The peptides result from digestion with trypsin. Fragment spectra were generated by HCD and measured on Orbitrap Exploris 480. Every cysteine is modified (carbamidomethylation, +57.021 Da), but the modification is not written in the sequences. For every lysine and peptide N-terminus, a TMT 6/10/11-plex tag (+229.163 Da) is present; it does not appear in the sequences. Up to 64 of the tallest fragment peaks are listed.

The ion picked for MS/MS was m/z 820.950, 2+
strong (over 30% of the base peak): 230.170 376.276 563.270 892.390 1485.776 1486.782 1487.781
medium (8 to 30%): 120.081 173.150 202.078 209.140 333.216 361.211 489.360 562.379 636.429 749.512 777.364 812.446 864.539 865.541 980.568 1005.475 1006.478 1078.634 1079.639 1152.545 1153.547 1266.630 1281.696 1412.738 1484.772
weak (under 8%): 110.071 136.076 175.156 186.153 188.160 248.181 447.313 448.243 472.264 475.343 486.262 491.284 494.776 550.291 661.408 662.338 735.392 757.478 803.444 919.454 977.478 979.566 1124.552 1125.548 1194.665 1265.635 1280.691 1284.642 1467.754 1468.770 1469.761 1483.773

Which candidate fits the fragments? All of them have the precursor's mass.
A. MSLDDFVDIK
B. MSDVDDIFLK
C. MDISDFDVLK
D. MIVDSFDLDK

Option B: MSDVDDIFLK.

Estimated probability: 99%
Interpreted peaks: y1 376.276, y2 489.360, y3 636.429, y4 749.512, y5 864.539, y6 979.566, y7 1078.634, y9 1280.691, b1 361.211, b2 448.243, b3 563.270, b4 662.338, b5 777.364, b6 892.390, b7 1005.475, b8 1152.545, b9 1265.635, a1 333.216, a7 977.478, a8 1124.552, precursor-NH3²⁺ 812.446, imm(F) 120.081, tag ion 230.170, y5+i 865.541, a8+i 1125.548